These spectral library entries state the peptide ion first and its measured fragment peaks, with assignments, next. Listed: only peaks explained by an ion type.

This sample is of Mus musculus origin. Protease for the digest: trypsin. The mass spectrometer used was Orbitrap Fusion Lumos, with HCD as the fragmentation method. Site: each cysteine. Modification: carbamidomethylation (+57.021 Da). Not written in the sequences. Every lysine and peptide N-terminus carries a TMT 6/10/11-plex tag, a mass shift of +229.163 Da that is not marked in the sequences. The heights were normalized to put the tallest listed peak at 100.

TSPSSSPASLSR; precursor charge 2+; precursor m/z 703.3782
[175.119]=29 <y(1)>
[230.170]=53 <tag ion>
[238.118]=12 <internal SPA-H2O>
[245.124]=16 <y(2)-NH3>
[256.129]=13 <internal SPA>
[303.223]=20 <a(1)>
[331.218]=43 <b(1)>
[390.255]=17 <a(2)>
[418.250]=44 <b(2)>
[602.335]=12 <b(4)>
[613.330]=13 <y(6)-NH3>
[630.357]=21 <y(6)>
[689.366]=17 <b(5)>
[694.373]=60 <prec-H2O(2+)>
[717.389]=14 <y(7)>
[748.403]=17 <a(6)>
[758.388]=21 <b(6)-H2O>
[776.398]=61 <b(6)>
[804.422]=13 <y(8)>
[891.453]=11 <y(9)>
[944.488]=19 <b(8)>
[970.495]=12 <y(10)-H2O>
[988.505]=100 <y(10)>
[1013.508]=17 <b(9)-H2O>
[1031.519]=30 <b(9)>
[1075.537]=82 <y(11)>
[1144.603]=12 <b(10)>
How sure: 99%